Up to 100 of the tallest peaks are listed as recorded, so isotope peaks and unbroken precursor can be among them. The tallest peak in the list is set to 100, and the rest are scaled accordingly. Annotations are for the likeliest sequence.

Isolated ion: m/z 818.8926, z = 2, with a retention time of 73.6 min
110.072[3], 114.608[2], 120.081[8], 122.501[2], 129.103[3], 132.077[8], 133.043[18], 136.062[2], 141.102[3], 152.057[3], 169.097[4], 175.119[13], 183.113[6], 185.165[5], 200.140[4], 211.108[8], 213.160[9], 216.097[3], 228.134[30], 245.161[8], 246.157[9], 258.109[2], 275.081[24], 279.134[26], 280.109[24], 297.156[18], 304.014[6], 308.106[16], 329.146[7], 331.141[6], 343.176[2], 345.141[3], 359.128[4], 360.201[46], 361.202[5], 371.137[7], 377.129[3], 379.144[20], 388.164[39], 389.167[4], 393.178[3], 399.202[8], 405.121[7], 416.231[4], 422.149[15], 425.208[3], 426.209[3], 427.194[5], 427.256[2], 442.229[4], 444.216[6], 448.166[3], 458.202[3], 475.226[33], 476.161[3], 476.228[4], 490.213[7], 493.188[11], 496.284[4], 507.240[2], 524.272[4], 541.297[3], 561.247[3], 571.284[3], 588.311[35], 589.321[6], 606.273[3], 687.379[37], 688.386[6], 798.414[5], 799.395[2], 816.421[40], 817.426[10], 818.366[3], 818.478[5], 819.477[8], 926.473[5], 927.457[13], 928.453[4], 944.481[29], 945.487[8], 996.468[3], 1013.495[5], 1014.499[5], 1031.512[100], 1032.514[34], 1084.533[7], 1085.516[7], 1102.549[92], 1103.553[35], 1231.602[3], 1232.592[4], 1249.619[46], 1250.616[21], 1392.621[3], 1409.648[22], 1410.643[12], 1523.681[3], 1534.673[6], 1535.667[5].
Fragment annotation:
175.119: y1
246.157: y2
360.201: y3
475.226: y4
588.311: y5
687.379: y6
816.421: y7
944.481: y8
1031.512: y9
1102.549: y10
1249.619: y11
1409.648: y12
1523.681: y13
228.134: b2
388.164: b3
606.273: b5
343.176: y3-NH3
458.202: y4-NH3
571.284: y5-NH3
798.414: y7-H2O
799.395: y7-NH3
926.473: y8-H2O
927.457: y8-NH3
1013.495: y9-H2O
1084.533: y10-H2O
1085.516: y10-NH3
1231.602: y11-H2O
1232.592: y11-NH3
1392.621: y12-NH3
211.108: b2-NH3
371.137: b3-NH3
200.140: a2
185.165: int(VI-CO)
213.160: int(VI)
216.097: int(SQ)
258.109: int(QE)
275.081: int(NC(+57.02))
280.109: int(C(+57.02)F-CO)
308.106: int(C(+57.02)F)
345.141: int(SQE)
379.144: int(C(+57.02)FA)
422.149: int(NC(+57.02)F)
442.229: int(VIDN)
493.188: int(NC(+57.02)FA)
120.081: imm(F)
133.043: imm(C(cam))
361.202: y3 isotope
389.167: b3 isotope
476.228: y4 isotope
688.386: y6 isotope
817.426: y7 isotope
928.453: y8-NH3 isotope
945.487: y8 isotope
1014.499: y9-H2O isotope
1032.514: y9 isotope
1103.553: y10 isotope
1250.616: y11 isotope
1410.643: y12 isotope
Top hit: INC(+57.02)FASQEVIDNAR (confident)
Modifications: carbamidomethylation on C3 | Chemical formula: C68H109N21O24S | Monoisotopic mass: 1635.7675 Da | Precursor mass error: +1.9 ppm | Observed mass: 1635.771 Da

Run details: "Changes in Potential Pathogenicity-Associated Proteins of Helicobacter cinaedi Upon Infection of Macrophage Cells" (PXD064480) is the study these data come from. The origin of the sample is Helicobacter cinaedi CCUG 18818 = ATCC BAA-847. Digestion was done with trypsin. The data come from Q Exactive HF.